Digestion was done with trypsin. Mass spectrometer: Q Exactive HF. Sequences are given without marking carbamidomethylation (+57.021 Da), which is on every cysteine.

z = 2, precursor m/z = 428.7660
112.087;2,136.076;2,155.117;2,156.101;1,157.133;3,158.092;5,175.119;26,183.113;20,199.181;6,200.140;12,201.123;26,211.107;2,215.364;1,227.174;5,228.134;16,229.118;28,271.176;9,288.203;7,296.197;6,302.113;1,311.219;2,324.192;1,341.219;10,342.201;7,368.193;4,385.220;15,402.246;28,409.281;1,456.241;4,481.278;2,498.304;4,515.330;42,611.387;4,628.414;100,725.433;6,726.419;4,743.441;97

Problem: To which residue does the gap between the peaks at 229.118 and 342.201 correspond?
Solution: A difference of 113.083 is observed; it matches leucine or isoleucine (L/I), residue mass 113.084.

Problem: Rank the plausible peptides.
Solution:
- IDLLNIR - very high, 99%

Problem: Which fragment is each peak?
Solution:
112.087: imm. R-NH3
158.092: y1-NH3
175.119: y1
199.181: int LL-CO
200.140: int LN-CO
201.123: a2
211.107: b2-H2O
227.174: int LL
228.134: int LN
229.118: b2
271.176: y2-NH3
288.203: y2
324.192: b3-H2O
341.219: int LLN
342.201: b3
385.220: y3-NH3
402.246: y3
498.304: y4-NH3
515.330: y4
611.387: y5-NH3
628.414: y5
725.433: y6-H2O
726.419: y6-NH3
743.441: y6